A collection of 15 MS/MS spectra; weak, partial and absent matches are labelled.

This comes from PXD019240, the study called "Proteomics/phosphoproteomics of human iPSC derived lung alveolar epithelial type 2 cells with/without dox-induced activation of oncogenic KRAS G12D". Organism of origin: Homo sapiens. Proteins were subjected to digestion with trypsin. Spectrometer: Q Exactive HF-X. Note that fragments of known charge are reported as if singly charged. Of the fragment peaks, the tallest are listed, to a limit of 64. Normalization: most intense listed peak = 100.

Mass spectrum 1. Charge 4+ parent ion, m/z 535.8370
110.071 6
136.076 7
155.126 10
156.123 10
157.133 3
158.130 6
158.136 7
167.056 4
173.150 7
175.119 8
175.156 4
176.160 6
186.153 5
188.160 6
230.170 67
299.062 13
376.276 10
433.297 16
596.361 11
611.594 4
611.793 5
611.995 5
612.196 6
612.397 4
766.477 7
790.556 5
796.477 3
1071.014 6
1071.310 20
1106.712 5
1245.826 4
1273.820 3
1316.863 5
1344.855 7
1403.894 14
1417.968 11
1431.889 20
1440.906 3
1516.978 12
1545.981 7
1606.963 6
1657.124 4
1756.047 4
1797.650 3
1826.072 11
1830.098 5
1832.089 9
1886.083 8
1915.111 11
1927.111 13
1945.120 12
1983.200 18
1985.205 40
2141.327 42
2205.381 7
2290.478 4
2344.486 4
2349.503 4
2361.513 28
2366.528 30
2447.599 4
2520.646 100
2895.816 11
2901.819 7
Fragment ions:
376.276 → y1
433.297 → y2
596.361 → y3
796.477 → y5
1273.820 → b6
1344.855 → b7
1431.889 → b8
1245.826 → a6
1316.863 → a7
1403.894 → a8
136.076 → Y immonium
230.170 → whole tag
Peptide candidates:
- [TMT6plex]-SGK[TMT6plex]K[TMT6plex]GQASLYGK[TMT6plex], probable, 90%
PTMs: a TMT 6/10/11-plex tag on the N-terminus, a TMT 6/10/11-plex tag on K3, a TMT 6/10/11-plex tag on K4 and a TMT 6/10/11-plex tag on K12; Theoretical neutral mass: 2139.3187 Da; Residues the ladder does not order: S1-Q6

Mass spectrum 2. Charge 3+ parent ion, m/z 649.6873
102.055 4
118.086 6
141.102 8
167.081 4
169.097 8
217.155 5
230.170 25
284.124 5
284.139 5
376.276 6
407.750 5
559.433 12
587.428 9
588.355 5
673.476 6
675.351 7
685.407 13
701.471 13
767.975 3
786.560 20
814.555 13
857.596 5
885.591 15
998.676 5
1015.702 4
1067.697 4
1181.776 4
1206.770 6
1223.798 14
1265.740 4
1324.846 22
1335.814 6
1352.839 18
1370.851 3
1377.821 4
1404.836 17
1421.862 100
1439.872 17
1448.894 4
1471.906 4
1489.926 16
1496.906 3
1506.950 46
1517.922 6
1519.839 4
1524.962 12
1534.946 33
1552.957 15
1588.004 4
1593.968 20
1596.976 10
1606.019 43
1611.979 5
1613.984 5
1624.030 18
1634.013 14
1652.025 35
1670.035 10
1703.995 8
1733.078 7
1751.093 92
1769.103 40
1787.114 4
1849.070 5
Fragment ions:
118.086 → y1
217.155 → y2
587.428 → b1
701.471 → b2
814.555 → b3
885.591 → b4
998.676 → b5
1067.697 → b6-H3PO4
1223.798 → b7-H3PO4
1352.839 → b8-H3PO4
1519.839 → b9-H3PO4
559.433 → a1
673.476 → a2
786.560 → a3
857.596 → a4
102.055 → E immonium
230.170 → whole tag
Peptide candidates:
- [TMT6plex]-K[TMT6plex]NLALS[Phospho]RES[Phospho]LVV, secure, 99%
PTMs: a TMT 6/10/11-plex tag on the N-terminus, a TMT 6/10/11-plex tag on K1, phosphorylation on S6 and phosphorylation on S9; Theoretical neutral mass: 1946.0409 Da; Residues the ladder does not order: S6-L10

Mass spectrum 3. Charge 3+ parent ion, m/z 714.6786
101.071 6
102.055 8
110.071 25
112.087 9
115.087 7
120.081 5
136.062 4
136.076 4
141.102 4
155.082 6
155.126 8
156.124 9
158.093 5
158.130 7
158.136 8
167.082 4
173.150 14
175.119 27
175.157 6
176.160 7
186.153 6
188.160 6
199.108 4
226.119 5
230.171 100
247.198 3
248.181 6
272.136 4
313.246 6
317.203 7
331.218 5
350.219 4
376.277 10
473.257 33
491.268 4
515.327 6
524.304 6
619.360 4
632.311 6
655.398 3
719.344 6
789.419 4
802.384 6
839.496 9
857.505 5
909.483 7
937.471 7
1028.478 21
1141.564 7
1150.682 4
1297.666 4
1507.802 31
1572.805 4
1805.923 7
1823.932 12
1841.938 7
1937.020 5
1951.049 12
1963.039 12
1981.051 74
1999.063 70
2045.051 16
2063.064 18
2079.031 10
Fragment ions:
175.119 → y1
632.311 → y6
719.344 → y7
317.203 → b1
937.471 → b6
158.093 → y1-NH3
272.136 → y2-NH3
802.384 → y8-CH4SO
1028.478 → y10-CH4SO
1141.564 → y11-CH4SO
1297.666 → y12-CH4SO
1507.802 → y14-CH4SO
473.257 → b3-H3PO4
839.496 → b6-H3PO4
909.483 → a6
101.071 → Q immonium
102.055 → E immonium
112.087 → R-NH3 immonium
230.171 → whole tag
Peptide candidates:
- [TMT6plex]-SSS[Phospho]PIRLPEM[Oxidation]SGGQTNR, uncertain, 50%
- [TMT6plex]-SSSPIRLPEM[Oxidation]S[Phospho]GGQTNR, outside chance, 25%
- [TMT6plex]-SS[Phospho]SPIRLPEM[Oxidation]SGGQTNR, outside chance, 15%
The doubt is over which residue is modified.

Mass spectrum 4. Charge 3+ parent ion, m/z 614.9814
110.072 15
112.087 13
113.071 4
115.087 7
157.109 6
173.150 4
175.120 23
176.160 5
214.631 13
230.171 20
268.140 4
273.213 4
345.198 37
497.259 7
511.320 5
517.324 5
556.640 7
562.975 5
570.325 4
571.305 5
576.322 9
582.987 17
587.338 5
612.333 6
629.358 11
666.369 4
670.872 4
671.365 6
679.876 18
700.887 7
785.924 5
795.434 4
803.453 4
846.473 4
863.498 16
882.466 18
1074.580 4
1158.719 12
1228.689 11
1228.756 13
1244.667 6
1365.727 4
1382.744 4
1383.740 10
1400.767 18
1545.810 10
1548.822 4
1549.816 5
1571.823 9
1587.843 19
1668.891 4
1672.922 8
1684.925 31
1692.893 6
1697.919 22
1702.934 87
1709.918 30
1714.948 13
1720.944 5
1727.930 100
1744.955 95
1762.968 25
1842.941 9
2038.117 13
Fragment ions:
175.120 → y1
497.259 → y4
863.498 → y7
345.198 → b1
629.358 → b3
157.109 → y1-H2O
846.473 → y7-NH3
1400.767 → y12-H3PO4
700.887 → y12-H3PO4^2
612.333 → b3-NH3
795.434 → b5-H2O
882.466 → b6-H3PO4
785.924 → b12-H3PO4^2
1842.941 → prec
110.072 → H immonium
112.087 → R-NH3 immonium
230.171 → whole tag
Peptide candidates:
- [TMT6plex]-DQRPSS[Phospho]PIRHQGR, favoured, 80%
- [TMT6plex]-DQRPS[Phospho]SPIRHQGR, outside chance, 10%
The doubt is over which residue is modified.

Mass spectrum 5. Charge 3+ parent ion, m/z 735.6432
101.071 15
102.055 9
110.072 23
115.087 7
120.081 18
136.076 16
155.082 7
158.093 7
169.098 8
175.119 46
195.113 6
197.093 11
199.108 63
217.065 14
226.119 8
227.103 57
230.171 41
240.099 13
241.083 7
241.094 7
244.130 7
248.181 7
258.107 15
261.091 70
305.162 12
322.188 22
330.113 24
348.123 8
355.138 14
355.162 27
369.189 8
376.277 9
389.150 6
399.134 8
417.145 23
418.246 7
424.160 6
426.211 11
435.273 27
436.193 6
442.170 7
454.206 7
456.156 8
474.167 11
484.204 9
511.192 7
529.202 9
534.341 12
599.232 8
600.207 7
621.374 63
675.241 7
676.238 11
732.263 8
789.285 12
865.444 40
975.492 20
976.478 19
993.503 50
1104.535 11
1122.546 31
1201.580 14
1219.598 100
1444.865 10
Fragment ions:
175.119 → y1
322.188 → y2
435.273 → y3
534.341 → y4
621.374 → y5
865.444 → y7
993.503 → y8
1122.546 → y9
1219.598 → y10
261.091 → b2
348.123 → b3
158.093 → y1-NH3
305.162 → y2-NH3
418.246 → y3-NH3
975.492 → y8-H2O
976.478 → y8-NH3
1104.535 → y9-H2O
1201.580 → y10-H2O
197.093 → b2-CH4SO
330.113 → b3-H2O
417.145 → b4-H3PO4
474.167 → b5-H3PO4
675.241 → b8-H3PO4
732.263 → b9-H3PO4
789.285 → b10-H3PO4
199.108 → PE-CO internal
227.103 → PE internal
240.099 → EQ-H2O internal
258.107 → EQ internal
355.162 → PEQ internal
484.204 → PEQE internal
599.232 → PEQED internal
101.071 → Q immonium
102.055 → E immonium
120.081 → F immonium
Peptide candidates:
- [Acetyl]-AM[Oxidation]SS[Phospho]GGSGGGVPEQEDSVLFR, uncertain, 50%
- [Acetyl]-AM[Oxidation]SSGGS[Phospho]GGGVPEQEDSVLFR, uncertain, 40%
- [Acetyl]-AM[Oxidation]S[Phospho]SGGSGGGVPEQEDSVLFR, outside chance, 10%
The doubt is over which residue is modified.

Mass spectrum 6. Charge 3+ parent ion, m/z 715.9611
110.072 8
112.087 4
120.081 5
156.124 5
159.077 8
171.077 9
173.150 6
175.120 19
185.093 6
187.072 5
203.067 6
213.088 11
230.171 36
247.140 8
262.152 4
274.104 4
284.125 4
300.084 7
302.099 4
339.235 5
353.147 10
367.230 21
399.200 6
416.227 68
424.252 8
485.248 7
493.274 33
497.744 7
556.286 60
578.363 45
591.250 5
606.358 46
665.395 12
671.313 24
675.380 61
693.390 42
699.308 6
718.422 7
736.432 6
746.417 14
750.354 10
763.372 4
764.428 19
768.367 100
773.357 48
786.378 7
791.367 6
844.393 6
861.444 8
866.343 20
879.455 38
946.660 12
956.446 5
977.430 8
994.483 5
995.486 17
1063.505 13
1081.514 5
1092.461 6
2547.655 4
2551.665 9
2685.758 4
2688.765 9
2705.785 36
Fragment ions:
175.120 → y1
262.152 → y2
416.227 → y4
866.343 → y8
367.230 → b1
424.252 → b2
591.250 → b3
791.367 → b5
977.430 → b7
1092.461 → b8
399.200 → y4-NH3
485.248 → y5-H3PO4
556.286 → y6-H3PO4
671.313 → y7-H3PO4
768.367 → y8-H3PO4
956.446 → y10-H3PO4
493.274 → b3-H3PO4
247.140 → b3-H3PO4^2
606.358 → b4-H3PO4
693.390 → b5-H3PO4
773.357 → b5-H2O
764.428 → b6-H3PO4
844.393 → b6-H2O
879.455 → b7-H3PO4
994.483 → b8-H3PO4
497.744 → b8-H3PO4^2
1081.514 → b9-H3PO4
339.235 → a1
763.372 → a5
159.077 → SA internal
185.093 → PD-CO internal
187.072 → AD internal
203.067 → DS internal
213.088 → PD internal
274.104 → SAD internal
284.125 → PDA internal
302.099 → ADD internal
110.072 → H immonium
112.087 → R-NH3 immonium
230.171 → whole tag
Peptide candidates:
- [TMT6plex]-HGS[Phospho]LSADDSTPDAS[Phospho]PGSR, secure, 99%
PTMs: a TMT 6/10/11-plex tag on the N-terminus, phosphorylation on S3 and phosphorylation on S14; Theoretical neutral mass: 2144.8616 Da; Residues the ladder does not order: L4-S5, A6-D7, S9-T10, P11-S14, P15-G16

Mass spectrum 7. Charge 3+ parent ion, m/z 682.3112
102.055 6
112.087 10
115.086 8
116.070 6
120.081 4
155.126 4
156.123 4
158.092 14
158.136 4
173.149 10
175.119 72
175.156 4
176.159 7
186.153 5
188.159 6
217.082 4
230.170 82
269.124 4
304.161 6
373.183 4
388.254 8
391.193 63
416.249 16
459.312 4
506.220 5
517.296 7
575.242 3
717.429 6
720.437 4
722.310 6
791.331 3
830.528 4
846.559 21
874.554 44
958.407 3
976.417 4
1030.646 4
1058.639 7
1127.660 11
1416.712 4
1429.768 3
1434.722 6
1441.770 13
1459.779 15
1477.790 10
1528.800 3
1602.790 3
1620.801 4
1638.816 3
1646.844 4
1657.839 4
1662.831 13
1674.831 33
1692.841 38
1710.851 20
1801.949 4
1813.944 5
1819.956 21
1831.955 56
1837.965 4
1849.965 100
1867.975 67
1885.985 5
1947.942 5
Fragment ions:
175.119 → y1
304.161 → y2
391.193 → y3
506.220 → y4
416.249 → b1
517.296 → b2
874.554 → b3
1058.639 → b5
158.092 → y1-NH3
373.183 → y3-H2O
575.242 → y5-H3PO4
722.310 → y6-H3PO4
1127.660 → b6-H3PO4
388.254 → a1
846.559 → a3
1030.646 → a5
102.055 → E immonium
112.087 → R-NH3 immonium
120.081 → F immonium
230.170 → whole tag
Peptide candidates:
- [TMT6plex]-WTK[TMT6plex]PSS[Phospho]FS[Phospho]DSER, probable, 95%
PTMs: a TMT 6/10/11-plex tag on the N-terminus, a TMT 6/10/11-plex tag on K3, phosphorylation on S6 and phosphorylation on S8; Theoretical neutral mass: 2043.9110 Da; Residues the ladder does not order: P4-S5, S6-S8

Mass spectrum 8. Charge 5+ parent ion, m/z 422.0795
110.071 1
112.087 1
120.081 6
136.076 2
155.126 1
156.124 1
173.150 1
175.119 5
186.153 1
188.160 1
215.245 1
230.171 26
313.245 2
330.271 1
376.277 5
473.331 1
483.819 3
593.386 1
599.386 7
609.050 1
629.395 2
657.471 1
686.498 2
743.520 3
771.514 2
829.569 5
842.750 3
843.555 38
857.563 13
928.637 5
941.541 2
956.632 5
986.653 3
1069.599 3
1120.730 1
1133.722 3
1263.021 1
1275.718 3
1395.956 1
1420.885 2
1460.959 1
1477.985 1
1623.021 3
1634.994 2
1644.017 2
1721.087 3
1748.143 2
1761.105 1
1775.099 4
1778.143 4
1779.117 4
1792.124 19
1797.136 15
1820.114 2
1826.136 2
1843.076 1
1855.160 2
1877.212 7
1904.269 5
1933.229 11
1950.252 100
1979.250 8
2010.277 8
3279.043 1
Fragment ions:
376.277 → y1
1420.885 → y9
686.498 → b2
230.171 → whole tag
Peptide candidates:
- [TMT6plex]-K[TMT6plex]VSK[TMT6plex]TVETAVK[TMT6plex], uncertain, 60%

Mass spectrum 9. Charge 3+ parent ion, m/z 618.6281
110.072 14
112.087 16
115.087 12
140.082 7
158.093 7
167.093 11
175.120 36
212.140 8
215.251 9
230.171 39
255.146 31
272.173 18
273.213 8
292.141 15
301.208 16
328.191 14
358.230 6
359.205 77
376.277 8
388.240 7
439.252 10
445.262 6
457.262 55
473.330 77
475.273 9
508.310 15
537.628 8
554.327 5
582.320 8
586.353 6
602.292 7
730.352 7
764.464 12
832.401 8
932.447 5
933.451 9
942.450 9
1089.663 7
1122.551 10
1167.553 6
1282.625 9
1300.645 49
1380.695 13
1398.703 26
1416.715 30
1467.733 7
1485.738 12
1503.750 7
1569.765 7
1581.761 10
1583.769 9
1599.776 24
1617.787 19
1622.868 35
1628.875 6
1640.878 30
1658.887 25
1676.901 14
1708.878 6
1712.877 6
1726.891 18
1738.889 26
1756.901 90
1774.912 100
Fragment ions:
175.120 → y1
272.173 → y2
359.205 → y3
602.292 → y5
730.352 → y6
932.447 → y8
301.208 → b1
388.240 → b2
158.093 → y1-NH3
255.146 → y2-NH3
1282.625 → y11-NH3
457.262 → b3-H3PO4
273.213 → a1
112.087 → R-NH3 immonium
230.171 → whole tag
Peptide candidates:
- [TMT6plex]-ASS[Phospho]PNRTTQQDSPR, probable, 95%
PTMs: a TMT 6/10/11-plex tag on the N-terminus and phosphorylation on S3; Theoretical neutral mass: 1852.8632 Da; Residues the ladder does not order: S3-R6, Q10-D11

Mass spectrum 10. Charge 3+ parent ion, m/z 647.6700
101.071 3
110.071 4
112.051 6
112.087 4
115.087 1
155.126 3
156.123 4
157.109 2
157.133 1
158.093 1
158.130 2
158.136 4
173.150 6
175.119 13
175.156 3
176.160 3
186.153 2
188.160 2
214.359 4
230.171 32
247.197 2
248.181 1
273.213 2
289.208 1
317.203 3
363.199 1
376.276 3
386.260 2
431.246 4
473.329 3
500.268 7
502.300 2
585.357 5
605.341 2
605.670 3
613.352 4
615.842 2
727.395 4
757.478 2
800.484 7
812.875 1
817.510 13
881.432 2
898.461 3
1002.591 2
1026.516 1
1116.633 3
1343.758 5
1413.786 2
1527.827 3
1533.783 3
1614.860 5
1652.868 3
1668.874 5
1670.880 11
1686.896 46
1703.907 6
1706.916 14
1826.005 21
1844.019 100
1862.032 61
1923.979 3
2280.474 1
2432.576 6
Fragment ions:
175.119 → y1
363.199 → y3
817.510 → y5
1002.591 → y7
1116.633 → y8
615.842 → y9^2
1343.758 → y10
317.203 → b1
431.246 → b2
157.109 → y1-H2O
158.093 → y1-NH3
800.484 → y5-NH3
500.268 → b3-H3PO4
613.352 → b4-H3PO4
727.395 → b5-H3PO4
898.461 → b7-H3PO4
1026.516 → b8-H3PO4
289.208 → a1
101.071 → Q immonium
112.087 → R-NH3 immonium
230.171 → whole tag
Peptide candidates:
- [TMT6plex]-SNS[Phospho]LNNGQPK[TMT6plex]STR, secure, 99%
PTMs: a TMT 6/10/11-plex tag on the N-terminus, phosphorylation on S3 and a TMT 6/10/11-plex tag on K10; Theoretical neutral mass: 1939.9882 Da; Residues the ladder does not order: G7-Q8, P9-K10, S11-T12

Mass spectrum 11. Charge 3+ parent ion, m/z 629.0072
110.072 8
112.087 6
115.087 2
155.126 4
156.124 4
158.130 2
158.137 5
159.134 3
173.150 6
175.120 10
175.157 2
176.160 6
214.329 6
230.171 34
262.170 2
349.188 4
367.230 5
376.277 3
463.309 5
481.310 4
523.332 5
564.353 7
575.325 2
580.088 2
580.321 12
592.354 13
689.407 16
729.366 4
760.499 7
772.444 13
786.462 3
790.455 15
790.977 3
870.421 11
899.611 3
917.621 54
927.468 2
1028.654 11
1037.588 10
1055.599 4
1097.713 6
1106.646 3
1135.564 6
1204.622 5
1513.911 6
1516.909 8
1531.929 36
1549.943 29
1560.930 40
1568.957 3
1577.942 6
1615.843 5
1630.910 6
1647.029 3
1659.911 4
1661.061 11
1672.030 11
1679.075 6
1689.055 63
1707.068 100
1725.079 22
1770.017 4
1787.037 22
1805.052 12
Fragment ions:
376.277 → y1
463.309 → y2
917.621 → y4
367.230 → b1
523.332 → b2
262.170 → b2^2
899.611 → y4-H2O
1097.713 → y6-H3PO4
592.354 → b3-H3PO4
689.407 → b4-H3PO4
870.421 → b5-H3PO4
110.072 → H immonium
112.087 → R-NH3 immonium
230.171 → whole tag
Peptide candidates:
- [TMT6plex]-HRS[Phospho]PT[Phospho]PK[TMT6plex]SK[TMT6plex], secure, 98%
PTMs: a TMT 6/10/11-plex tag on the N-terminus, phosphorylation on S3, phosphorylation on T5, a TMT 6/10/11-plex tag on K7 and a TMT 6/10/11-plex tag on K9; Theoretical neutral mass: 1883.9992 Da; Residues the ladder does not order: S3-T5, P6-K7

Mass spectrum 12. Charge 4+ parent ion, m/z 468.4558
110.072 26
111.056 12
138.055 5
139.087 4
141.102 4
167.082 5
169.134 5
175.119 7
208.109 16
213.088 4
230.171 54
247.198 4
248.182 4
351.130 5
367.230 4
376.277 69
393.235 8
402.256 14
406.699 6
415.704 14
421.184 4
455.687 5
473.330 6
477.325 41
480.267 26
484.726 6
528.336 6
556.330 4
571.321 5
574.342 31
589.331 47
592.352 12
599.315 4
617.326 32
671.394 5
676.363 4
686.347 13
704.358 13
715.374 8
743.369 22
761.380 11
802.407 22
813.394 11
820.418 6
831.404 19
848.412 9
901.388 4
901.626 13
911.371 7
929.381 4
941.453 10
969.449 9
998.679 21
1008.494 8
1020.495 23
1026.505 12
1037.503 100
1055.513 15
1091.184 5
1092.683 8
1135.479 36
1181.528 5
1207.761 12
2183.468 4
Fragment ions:
376.277 → y1
477.325 → y2
592.352 → y3
393.235 → b1
480.267 → b2
617.326 → b3
704.358 → b4
761.380 → b5
848.412 → b6
574.342 → y3-H2O
671.394 → y4-H2O
599.315 → b3-H2O
686.347 → b4-H2O
743.369 → b5-H2O
415.704 → b6-H2O^2
589.331 → a3
676.363 → a4
820.418 → a6
213.088 → PD internal
110.072 → H immonium
230.171 → whole tag
Peptide candidates:
- [TMT6plex]-YSHSGSS[Phospho]S[Phospho]PDTK[TMT6plex], uncertain, 60%
- [TMT6plex]-YSHSGS[Phospho]SS[Phospho]PDTK[TMT6plex], outside chance, 25%
- [TMT6plex]-YSHSGS[Phospho]S[Phospho]SPDTK[TMT6plex], outside chance, 10%
The doubt is over which residue is modified.

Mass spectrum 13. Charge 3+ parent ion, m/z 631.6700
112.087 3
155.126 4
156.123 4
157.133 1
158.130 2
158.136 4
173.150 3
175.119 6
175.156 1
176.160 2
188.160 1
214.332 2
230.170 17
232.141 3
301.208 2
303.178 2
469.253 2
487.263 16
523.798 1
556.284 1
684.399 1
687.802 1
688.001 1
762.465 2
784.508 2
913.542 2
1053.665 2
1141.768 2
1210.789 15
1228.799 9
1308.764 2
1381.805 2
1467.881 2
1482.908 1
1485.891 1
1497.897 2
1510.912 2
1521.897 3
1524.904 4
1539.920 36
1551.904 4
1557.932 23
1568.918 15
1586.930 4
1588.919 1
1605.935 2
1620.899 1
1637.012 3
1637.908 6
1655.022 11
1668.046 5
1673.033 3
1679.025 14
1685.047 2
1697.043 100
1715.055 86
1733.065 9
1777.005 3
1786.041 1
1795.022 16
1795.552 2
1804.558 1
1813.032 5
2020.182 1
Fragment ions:
175.119 → y1
232.141 → y2
303.178 → y3
487.263 → y5
301.208 → b1
469.253 → y5-H2O
556.284 → y6-H3PO4
913.542 → y7-H3PO4
784.508 → b4-H3PO4
1141.768 → b5-H3PO4
1308.764 → b6-H3PO4
1620.899 → b10-H3PO4
112.087 → R-NH3 immonium
230.170 → whole tag
Peptide candidates:
- [TMT6plex]-AK[TMT6plex]GS[Phospho]K[TMT6plex]S[Phospho]PSAGR, probable, 90%
PTMs: a TMT 6/10/11-plex tag on the N-terminus, a TMT 6/10/11-plex tag on K2, phosphorylation on S4, a TMT 6/10/11-plex tag on K5 and phosphorylation on S6; Theoretical neutral mass: 1891.9891 Da; Residues the ladder does not order: K2-S6, P7-S8

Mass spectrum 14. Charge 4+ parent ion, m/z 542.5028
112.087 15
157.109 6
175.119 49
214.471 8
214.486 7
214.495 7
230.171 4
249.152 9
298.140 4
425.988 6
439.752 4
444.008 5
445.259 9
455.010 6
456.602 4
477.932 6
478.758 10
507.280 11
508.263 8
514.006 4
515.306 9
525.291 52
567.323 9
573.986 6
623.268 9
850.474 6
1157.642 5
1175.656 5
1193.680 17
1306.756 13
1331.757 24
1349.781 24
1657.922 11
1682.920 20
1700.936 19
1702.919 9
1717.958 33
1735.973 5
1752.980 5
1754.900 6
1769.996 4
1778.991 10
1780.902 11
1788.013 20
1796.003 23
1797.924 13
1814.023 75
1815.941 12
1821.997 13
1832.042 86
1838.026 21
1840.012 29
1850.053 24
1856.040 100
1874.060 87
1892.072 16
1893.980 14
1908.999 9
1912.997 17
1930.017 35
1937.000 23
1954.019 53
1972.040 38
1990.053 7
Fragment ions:
175.119 → y1
445.259 → b2
157.109 → y1-H2O
112.087 → R-NH3 immonium
230.171 → whole tag
Peptide candidates:
- [TMT6plex]-SQNIVT[Phospho]DS[Phospho]SSLSAEAIR, outside chance, 5%
- [TMT6plex]-SQNIVT[Phospho]DSS[Phospho]SLSAEAIR, outside chance, 5%
- [TMT6plex]-SQNIVTDSSS[Phospho]LS[Phospho]AEAIR, outside chance, 5%
- [TMT6plex]-SQNIVTDS[Phospho]SSLS[Phospho]AEAIR, outside chance, 5%
The doubt is over which residue is modified.

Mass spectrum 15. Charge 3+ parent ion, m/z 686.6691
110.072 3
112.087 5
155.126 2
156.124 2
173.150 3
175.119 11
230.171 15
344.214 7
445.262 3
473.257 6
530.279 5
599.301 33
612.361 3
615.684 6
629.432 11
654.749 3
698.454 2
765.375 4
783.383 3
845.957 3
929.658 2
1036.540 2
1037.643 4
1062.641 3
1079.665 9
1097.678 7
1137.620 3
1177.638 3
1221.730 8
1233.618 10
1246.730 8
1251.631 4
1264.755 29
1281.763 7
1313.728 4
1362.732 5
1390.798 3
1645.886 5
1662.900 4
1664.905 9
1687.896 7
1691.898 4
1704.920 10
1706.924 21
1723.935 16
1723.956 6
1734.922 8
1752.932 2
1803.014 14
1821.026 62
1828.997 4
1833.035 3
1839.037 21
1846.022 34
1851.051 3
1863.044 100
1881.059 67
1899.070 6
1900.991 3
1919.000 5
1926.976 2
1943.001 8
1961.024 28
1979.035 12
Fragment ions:
175.119 → y1
629.432 → y3
1177.638 → y7
344.214 → b1
473.257 → b2
530.279 → b3
698.454 → y4-H3PO4
1079.665 → y7-H3PO4
599.301 → b4-H3PO4
783.383 → b6-H3PO4
1036.540 → b8-H3PO4
445.262 → a2
112.087 → R-NH3 immonium
230.171 → whole tag
Peptide candidates:
- [TMT6plex]-NEGS[Phospho]PSPRQS[Phospho]PK[TMT6plex]R, uncertain, 60%
- [TMT6plex]-NEGSPS[Phospho]PRQS[Phospho]PK[TMT6plex]R, outside chance, 30%
The doubt is over which residue is modified.